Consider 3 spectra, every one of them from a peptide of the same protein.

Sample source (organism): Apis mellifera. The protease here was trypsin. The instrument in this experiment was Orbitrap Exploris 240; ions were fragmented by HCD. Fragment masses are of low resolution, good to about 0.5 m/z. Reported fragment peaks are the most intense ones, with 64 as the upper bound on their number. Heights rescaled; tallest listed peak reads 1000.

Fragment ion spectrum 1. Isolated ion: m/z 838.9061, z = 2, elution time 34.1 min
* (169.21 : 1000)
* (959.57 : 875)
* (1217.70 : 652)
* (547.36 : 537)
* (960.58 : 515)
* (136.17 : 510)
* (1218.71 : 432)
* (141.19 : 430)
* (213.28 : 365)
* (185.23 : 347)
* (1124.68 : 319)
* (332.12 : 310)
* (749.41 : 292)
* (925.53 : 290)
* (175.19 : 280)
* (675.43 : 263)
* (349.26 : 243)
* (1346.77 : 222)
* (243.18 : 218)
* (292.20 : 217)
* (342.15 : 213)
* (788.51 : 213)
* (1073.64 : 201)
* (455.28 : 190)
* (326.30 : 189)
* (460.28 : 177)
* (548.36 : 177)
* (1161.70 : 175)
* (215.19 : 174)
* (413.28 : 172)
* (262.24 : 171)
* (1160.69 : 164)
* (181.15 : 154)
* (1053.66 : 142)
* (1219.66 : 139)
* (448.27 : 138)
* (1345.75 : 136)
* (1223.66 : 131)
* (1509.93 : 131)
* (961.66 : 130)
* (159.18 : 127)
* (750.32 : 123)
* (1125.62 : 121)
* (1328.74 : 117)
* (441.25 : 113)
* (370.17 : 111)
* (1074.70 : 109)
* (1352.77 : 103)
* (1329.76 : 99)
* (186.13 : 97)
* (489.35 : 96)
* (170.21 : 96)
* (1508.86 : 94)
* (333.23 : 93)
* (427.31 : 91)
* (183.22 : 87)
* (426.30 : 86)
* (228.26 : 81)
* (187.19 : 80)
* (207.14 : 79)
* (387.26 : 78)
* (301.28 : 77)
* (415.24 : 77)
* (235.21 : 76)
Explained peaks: 175.19 (y1 +R) | 262.24 (y2 +S) | 448.27 (y3 +W) | 547.36 (y4 +V) | 749.41 (y6 +SD) | 959.57 (y8 +PI) | 1073.64 (y9 +N) | 1160.69 (y10 +S) | 1217.70 (y11 +G) | 1345.75 (y12 +Q) | 1508.86 (y13 +Y) | 169.21 (b2 +PA) | 332.12 (b3 +Y) | 460.28 (b4 +Q) | 1328.74 (y12-NH3) | 141.19 (a2) | 489.35 (a5) | 136.17 (imm. Y) | 159.18 (imm. W) | 548.36 (y4 isotope) | 750.32 (y6 isotope) | 960.58 (y8 isotope) | 1074.70 (y9 isotope) | 1218.71 (y11 isotope) | 1329.76 (y12-NH3 isotope)
Leading candidate: PAYQGSNPISDVWSR [0.99]

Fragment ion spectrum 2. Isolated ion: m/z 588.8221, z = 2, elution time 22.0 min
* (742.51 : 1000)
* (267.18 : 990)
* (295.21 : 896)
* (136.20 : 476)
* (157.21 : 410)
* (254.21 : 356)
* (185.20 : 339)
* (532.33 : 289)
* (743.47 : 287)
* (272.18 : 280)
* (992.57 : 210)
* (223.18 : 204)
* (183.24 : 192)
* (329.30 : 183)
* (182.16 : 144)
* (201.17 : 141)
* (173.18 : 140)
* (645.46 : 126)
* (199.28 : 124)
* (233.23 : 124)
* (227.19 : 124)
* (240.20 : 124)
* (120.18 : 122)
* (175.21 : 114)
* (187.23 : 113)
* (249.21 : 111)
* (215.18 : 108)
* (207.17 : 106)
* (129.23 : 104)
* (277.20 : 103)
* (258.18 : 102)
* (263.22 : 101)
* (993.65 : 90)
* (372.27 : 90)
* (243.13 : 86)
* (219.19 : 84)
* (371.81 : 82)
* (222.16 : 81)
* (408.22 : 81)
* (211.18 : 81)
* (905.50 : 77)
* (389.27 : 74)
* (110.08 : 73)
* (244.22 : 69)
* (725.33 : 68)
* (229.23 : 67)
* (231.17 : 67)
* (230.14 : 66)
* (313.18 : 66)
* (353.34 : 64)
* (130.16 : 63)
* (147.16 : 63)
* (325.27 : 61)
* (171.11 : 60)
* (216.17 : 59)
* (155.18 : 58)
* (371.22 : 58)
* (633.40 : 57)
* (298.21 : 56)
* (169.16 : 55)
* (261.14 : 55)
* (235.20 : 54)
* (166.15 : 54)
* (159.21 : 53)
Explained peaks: 175.21 (y1 +R) | 742.51 (y7) | 371.81 (y7++) | 905.50 (y8 +Y) | 992.57 (y9 +S) | 185.20 (b2 +AL) | 272.18 (b3 +S) | 371.22 (y3-NH3) | 254.21 (b3-H2O) | 157.21 (a2) | 532.33 (y5 or b5) | 645.46 (y6 or b6) | 136.20 (imm. Y) | 743.47 (y7 isotope) | 993.65 (y9 isotope)
Leading candidate: ALSYPISGNVR [0.99]

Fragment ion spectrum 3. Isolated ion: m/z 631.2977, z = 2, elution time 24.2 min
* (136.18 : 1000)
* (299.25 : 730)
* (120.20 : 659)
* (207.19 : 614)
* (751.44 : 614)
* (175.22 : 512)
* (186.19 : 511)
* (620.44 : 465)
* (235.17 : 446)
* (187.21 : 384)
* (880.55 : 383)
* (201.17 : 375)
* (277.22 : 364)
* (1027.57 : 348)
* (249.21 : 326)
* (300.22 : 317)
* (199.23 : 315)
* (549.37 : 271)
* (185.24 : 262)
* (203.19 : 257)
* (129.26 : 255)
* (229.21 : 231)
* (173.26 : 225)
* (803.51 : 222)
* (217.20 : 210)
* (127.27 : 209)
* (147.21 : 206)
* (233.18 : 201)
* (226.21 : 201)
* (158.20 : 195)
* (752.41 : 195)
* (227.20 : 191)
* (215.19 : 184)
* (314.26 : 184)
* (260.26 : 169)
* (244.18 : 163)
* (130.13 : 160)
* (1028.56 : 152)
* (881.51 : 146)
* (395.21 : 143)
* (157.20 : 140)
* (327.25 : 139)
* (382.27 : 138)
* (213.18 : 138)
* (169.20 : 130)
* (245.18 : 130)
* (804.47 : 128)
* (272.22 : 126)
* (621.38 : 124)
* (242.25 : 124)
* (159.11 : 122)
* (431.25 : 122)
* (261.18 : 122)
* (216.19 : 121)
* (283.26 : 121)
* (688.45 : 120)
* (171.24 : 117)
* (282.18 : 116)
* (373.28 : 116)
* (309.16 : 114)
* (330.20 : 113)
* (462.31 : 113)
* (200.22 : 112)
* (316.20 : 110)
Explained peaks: 175.22 (y1 +R) | 462.31 (y4 +STV) | 549.37 (y5 +S) | 620.44 (y6 +A) | 751.44 (y7 +M) | 880.55 (y8 +E) | 1027.57 (y9 +F) | 235.17 (b2 +YA) | 382.27 (b3 +F) | 157.20 (y1-H2O) | 158.20 (y1-NH3) | 217.20 (b2-H2O) | 207.19 (a2) | 120.20 (imm. F) | 621.38 (y6 isotope) | 752.41 (y7 isotope) | 881.51 (y8 isotope) | 1028.56 (y9 isotope)
Leading candidate: YAFEMASSTVR [0.99]

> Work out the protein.
Probable hydroxyacid-oxoacid transhydrogenase, mitochondrial (LOC100577856, A0A7M7MPS4).

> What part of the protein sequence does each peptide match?
YAFEMASSTVR (50-60), PAYQGSNPISDVWSR (274-288), ALSYPISGNVR (335-345).

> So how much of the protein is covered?
covered=37; length=471 residues; coverage=8%